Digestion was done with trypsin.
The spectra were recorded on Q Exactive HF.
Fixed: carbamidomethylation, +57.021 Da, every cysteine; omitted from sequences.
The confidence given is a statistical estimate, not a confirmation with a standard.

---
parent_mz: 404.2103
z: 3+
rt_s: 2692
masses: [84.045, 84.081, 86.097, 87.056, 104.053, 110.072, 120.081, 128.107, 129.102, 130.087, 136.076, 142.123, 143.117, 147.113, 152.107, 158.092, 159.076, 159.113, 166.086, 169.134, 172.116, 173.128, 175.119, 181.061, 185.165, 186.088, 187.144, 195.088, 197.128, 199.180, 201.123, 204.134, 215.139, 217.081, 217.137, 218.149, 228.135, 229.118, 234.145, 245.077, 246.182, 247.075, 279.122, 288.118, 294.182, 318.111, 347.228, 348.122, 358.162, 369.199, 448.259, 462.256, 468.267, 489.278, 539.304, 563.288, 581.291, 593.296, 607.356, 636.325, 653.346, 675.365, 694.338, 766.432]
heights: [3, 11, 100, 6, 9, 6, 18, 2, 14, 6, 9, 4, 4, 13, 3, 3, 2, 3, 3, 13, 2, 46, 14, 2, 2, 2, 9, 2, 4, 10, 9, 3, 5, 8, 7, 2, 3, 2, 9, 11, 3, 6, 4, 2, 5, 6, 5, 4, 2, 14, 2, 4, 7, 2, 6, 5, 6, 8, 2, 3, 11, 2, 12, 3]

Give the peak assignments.
84.05 is imm. E-H2O; 86.10 is imm. L/I; 87.06 is imm. N; 110.07 is imm. H; 158.09 is y1-NH3; 173.13 is a2; 175.12 is y1; 186.09 is internal NA; 195.09 is internal GH; 201.12 is b2; 217.08 is internal DE-CO; 228.14 is internal IN; 229.12 is internal LD; 245.08 is internal DE; 358.16 is internal LDE; 369.20 is y3; 468.27 is y4; 539.30 is y5; 636.33 is y6-NH3; 653.35 is y6; 766.43 is y7

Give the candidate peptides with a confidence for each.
{"SLDEINAVGHR": 0.99}

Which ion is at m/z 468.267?
The identity of the m/z 468.267 peak is y4: the last 4 residues (VGHR), charge 1+.

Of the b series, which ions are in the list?
b2.